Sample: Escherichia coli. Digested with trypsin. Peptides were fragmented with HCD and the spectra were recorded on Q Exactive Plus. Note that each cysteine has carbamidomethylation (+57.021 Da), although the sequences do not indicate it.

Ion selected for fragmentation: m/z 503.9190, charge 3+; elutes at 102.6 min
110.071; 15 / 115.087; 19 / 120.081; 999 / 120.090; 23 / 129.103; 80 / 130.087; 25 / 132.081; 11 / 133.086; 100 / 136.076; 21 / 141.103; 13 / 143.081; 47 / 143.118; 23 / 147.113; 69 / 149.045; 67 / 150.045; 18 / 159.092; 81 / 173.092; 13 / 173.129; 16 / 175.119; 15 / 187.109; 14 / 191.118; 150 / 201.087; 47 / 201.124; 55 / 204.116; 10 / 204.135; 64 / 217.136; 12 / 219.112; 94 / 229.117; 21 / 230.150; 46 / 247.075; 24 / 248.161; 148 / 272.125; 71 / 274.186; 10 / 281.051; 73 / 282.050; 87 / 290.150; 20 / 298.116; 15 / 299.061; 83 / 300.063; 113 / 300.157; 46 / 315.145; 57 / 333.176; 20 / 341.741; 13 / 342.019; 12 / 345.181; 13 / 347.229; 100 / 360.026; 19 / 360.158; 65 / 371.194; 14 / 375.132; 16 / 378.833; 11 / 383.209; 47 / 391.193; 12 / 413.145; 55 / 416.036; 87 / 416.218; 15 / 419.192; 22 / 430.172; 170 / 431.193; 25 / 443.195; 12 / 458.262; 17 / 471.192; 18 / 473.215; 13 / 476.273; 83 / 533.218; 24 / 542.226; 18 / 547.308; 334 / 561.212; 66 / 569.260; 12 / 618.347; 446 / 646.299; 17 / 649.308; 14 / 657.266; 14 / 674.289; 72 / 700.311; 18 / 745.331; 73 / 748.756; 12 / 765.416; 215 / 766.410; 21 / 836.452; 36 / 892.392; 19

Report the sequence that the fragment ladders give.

Precursor (3+) at m/z 503.9190: neutral mass 1508.735 Da.

y series, reading in from the C-terminus, initial value water plus a proton (19.018):
y1 147.113: +128.095 = K
y2 248.161: +101.048 = T
y3 347.229: +99.068 = V
y4 476.273: +129.044 = E
y5 547.308: +71.035 = A
y6 618.347: +71.039 = A
y7 765.416: +147.069 = F
y8 836.452: +71.036 = A
Delta mass, final y ion to intact peptide (MH+): 673.29 = residues left unassigned

b ions read from the N-terminal end; the starting point is a proton (1.007):
b2 315.145: +314.138 = a mass that would fit Q + W
b3 430.172: +115.027 = D
b4 561.212: +131.040 = M
b5 674.289: +113.077 = L/I
b6 745.331: +71.042 = A
b7 892.392: +147.061 = F

From these steps alone: (314.138 Da)DMLAFAAEVTK. Read L as L or I.

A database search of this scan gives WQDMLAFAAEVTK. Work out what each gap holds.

314.138 = WQ (calculated 314.138)
Peptide mass: 1508.733 Da (calculated).

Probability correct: 0.99
Peak annotations:
115.087 → int AA-CO
120.081 → imm. F
129.103 → y1-H2O
130.087 → y1-NH3
143.081 → int AA
147.113 → y1
159.092 → imm. W
173.092 → int AE-CO
173.129 → int VT-CO
191.118 → int AF-CO
201.087 → int AE
201.124 → int VT
219.112 → int AF
229.117 → int EV
230.150 → y2-H2O
247.075 → int DM
248.161 → y2
272.125 → int AAE
290.150 → int AFA
298.116 → b2-NH3
300.157 → int AEV
315.145 → b2
347.229 → y3
360.158 → int DML
371.194 → int AAEV
375.132 → int QDM
383.209 → y7²⁺
413.145 → b3-NH3
419.192 → int FAAE
430.172 → b3
431.193 → int DMLA
458.262 → y4-H2O
476.273 → y4
533.218 → a4
547.308 → y5
561.212 → b4
618.347 → y6
646.299 → a5
657.266 → b5-NH3
674.289 → b5
745.331 → b6
765.416 → y7
836.452 → y8
892.392 → b7